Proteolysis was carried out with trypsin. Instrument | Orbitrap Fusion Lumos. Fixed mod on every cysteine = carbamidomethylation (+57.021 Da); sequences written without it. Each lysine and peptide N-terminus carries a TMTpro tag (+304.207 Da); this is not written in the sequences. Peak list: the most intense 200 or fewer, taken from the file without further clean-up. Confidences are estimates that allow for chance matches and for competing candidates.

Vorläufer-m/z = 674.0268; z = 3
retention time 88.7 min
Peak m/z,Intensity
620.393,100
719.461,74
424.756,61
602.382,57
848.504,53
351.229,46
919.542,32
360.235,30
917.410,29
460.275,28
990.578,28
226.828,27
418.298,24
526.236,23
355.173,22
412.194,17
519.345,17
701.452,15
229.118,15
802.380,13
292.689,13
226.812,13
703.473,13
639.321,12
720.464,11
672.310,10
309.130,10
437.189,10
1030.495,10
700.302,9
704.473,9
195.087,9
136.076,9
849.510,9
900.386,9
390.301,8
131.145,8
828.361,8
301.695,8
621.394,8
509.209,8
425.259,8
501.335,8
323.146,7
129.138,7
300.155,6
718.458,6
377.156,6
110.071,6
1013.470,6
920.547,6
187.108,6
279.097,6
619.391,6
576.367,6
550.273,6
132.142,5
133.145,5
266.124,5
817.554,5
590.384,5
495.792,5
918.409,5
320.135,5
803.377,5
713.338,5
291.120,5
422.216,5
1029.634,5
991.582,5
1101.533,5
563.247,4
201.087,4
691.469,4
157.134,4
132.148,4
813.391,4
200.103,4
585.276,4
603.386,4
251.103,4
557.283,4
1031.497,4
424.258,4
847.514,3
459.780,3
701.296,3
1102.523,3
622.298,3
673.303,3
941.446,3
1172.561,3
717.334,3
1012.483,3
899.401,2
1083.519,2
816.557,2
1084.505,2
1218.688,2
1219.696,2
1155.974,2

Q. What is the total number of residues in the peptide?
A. The peptide is 16 residues long.

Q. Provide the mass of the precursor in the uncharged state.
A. The calculation (m/z − 1.00728) × 3 returns 2019.059 Da.

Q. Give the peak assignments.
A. 355.173 (y3 +HQA); 412.194 (y4 +G); 526.236 (y5 +N); 639.321 (y6 +I); 802.380 (y7 +Y); 917.410 (y8 +D); 1030.495 (y9 +I); 1101.533 (y10 +A); 1172.561 (y11 +A); 418.298 (b1 +I); 519.345 (b2 +T); 620.393 (b3 +T); 719.461 (b4 +V); 848.504 (b5 +Q(deam)); 919.542 (b6 +A); 990.578 (b7 +A); 1218.688 (b9 +ID); 200.103 (y2-H2O); 201.087 (y2-NH3); 509.209 (y5-NH3); 622.298 (y6-NH3); 899.401 (y8-H2O); 900.386 (y8-NH3); 1012.483 (y9-H2O); 1013.470 (y9-NH3); 1083.519 (y10-H2O); 1084.505 (y10-NH3); 501.335 (b2-H2O); 602.382 (b3-H2O); 701.452 (b4-H2O); 390.301 (a1); 691.469 (a4); 195.087 (internal-GH); 229.118 (internal-VQ(deam)); 251.103 (internal-DY-CO); 266.124 (internal-HQ); 279.097 (internal-DY); 300.155 (internal-VQ(deam)A); 309.130 (internal-NGH); 323.146 (internal-GHQ); 422.216 (internal-INGH); 437.189 (internal-NGHQ); 110.071 (imm(H)); 136.076 (imm(Y)); 129.138 (tag reporter); 131.145 (tag reporter); 132.142 (tag reporter); 132.148 (tag reporter); 133.145 (tag reporter); 603.386 (b3-H2O iso1); 621.394 (b3 iso1); 720.464 (b4 iso1); 803.377 (y7 iso1); 849.510 (b5 iso1); 918.409 (y8 iso1); 920.547 (b6 iso1); 991.582 (b7 iso1); 1031.497 (y9 iso1); 1219.696 (b9 iso1)

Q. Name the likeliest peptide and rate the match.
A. ITTVQ(deam)AAIDYINGHQA
Certainty: near certain
Other candidates: none close

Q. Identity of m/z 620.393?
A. m/z 620.393 is b3: the first 3 residues (ITT), charge 1+.